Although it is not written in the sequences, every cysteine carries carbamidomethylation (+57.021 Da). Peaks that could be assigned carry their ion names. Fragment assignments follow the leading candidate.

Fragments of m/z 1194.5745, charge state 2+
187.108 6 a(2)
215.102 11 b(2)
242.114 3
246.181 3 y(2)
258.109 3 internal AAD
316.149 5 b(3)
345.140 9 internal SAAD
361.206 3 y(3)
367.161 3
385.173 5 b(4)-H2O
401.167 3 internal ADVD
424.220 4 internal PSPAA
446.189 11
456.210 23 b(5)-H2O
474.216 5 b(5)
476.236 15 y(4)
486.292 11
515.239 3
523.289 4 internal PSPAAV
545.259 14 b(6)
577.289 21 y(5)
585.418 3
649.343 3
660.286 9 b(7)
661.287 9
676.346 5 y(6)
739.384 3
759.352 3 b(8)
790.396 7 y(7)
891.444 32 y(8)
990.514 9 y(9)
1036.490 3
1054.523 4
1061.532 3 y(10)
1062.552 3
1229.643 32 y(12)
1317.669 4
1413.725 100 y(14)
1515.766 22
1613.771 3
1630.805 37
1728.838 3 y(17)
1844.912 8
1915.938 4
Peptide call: DVTSAADVDTPSPAAVTNVTN[Deamidated]DVK (high)
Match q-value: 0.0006
Source protein: Gamma-taxilin (LOC113499300, A0A7E5W4D6)
Residues: 570-593
Precursor neutral mass: 2387.134 Da
Order not shown by the fragments: D1-V2, S4-A5, D9-T10, P11-S12, P13-A14, V23-K24

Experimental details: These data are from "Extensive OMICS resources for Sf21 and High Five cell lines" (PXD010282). The study covers Spodoptera frugiperda and Trichoplusia ni. Sample details: strain: High Five; material: cells; extract: tryptic peptides, high pH reversed-phase prefractionated; method: MaxQuant Andromeda peak list, HCD FTMS. Digestion of the proteins employed trypsin. Note that fragments of known charge are reported as if singly charged.